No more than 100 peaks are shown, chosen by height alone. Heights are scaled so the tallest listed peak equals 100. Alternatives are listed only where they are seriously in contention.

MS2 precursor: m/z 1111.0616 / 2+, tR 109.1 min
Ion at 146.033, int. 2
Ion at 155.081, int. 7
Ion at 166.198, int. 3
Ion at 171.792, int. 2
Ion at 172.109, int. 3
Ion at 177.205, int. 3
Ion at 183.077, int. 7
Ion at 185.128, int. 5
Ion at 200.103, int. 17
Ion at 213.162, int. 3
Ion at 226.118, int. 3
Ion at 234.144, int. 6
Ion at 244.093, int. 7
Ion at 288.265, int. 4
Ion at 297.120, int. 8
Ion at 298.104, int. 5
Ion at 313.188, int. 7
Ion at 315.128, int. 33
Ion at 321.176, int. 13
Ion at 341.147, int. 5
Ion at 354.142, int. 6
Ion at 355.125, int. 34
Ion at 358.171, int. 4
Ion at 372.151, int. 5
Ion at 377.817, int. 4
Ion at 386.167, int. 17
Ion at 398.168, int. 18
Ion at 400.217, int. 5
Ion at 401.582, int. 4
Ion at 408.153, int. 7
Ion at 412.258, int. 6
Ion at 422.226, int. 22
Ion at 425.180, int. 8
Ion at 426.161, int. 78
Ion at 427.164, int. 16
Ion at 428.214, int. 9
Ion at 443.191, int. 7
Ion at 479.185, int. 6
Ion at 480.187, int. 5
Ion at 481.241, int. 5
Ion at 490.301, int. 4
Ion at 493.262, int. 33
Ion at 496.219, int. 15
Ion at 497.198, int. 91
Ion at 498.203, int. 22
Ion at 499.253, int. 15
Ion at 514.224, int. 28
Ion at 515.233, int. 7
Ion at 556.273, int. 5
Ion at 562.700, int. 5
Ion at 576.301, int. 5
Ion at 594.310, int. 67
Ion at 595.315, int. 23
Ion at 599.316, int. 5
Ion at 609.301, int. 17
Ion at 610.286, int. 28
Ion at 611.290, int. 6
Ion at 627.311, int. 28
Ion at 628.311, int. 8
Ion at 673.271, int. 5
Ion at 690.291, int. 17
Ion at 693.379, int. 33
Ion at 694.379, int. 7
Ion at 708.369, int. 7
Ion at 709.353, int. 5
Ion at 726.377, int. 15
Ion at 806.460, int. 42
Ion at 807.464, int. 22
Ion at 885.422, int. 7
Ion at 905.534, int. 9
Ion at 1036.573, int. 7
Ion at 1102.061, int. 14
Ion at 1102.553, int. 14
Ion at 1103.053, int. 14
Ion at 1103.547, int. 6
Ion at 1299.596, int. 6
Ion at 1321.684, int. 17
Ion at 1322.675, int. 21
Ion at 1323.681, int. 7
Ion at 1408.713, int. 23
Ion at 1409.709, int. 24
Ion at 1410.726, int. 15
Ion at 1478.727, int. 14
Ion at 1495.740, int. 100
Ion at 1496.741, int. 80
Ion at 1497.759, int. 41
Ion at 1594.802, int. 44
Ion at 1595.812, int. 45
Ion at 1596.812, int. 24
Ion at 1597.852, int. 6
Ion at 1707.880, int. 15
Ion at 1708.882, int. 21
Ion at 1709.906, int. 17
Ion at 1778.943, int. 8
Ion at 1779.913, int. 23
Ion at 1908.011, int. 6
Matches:
1. QADGAALVSSGNNMVLVTATSSK (99%)
Formula: C91H157N27O35S
Precursor error: +1.4 ppm
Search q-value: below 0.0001
Protein: Polyribonucleotide nucleotidyltransferase (pnp, Q6MMS2)
Protein positions: 24-46
Protein's organism: Bdellovibrio bacteriovorus
Observed mass: 2220.109 Da
Explained peaks: 234.144 y2, 321.176 y3, 422.226 y4, 493.262 y5, 594.310 y6, 693.379 y7, 806.460 y8, 905.534 y9, 1036.573 y10, 1321.684 y13, 1408.713 y14, 1495.740 y15, 1594.802 y16, 1707.880 y17, 1778.943 y18, 200.103 b2, 315.128 b3, 372.151 b4, 443.191 b5, 514.224 b6, 627.311 b7, 726.377 b8, 576.301 y6-H2O, 1478.727 y15-NH3, 183.077 b2-NH3, 297.120 b3-H2O, 298.104 b3-NH3, 354.142 b4-H2O, 355.125 b4-NH3, 425.180 b5-H2O, 426.161 b5-NH3, 496.219 b6-H2O, 497.198 b6-NH3, 609.301 b7-H2O, 610.286 b7-NH3, 708.369 b8-H2O, 709.353 b8-NH3, 172.109 a2, 599.316 a7, 1102.061 prec-H2O++, 185.128 AL internal, 213.162 LV internal, 244.093 ADG internal, 313.188 GAAL internal, 427.164 b5-NH3 isotope, 498.203 b6-NH3 isotope, 595.315 y6 isotope, 611.290 b7-NH3 isotope, 628.311 b7 isotope, 694.379 y7 isotope, 807.464 y8 isotope, 1102.553 prec-H2O++ isotope, 1103.053 prec-H2O++ 2nd isotope, 1103.547 prec-H2O++ 3rd isotope, 1409.709 y14 isotope, 1496.741 y15 isotope, 1595.812 y16 isotope, 1596.812 y16 2nd isotope, 1708.882 y17 isotope

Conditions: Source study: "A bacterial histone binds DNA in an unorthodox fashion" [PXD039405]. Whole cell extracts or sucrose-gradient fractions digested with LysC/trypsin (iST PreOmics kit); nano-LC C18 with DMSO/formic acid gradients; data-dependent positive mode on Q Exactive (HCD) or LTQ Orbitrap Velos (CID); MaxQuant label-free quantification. Sample conditions: organism: Bdellovibrio bacteriovorus; material: cells; extract: whole cell extract; method: Q Exactive, HCD, 120 min gradient. Digestion protease: trypsin. Frag. method: HCD.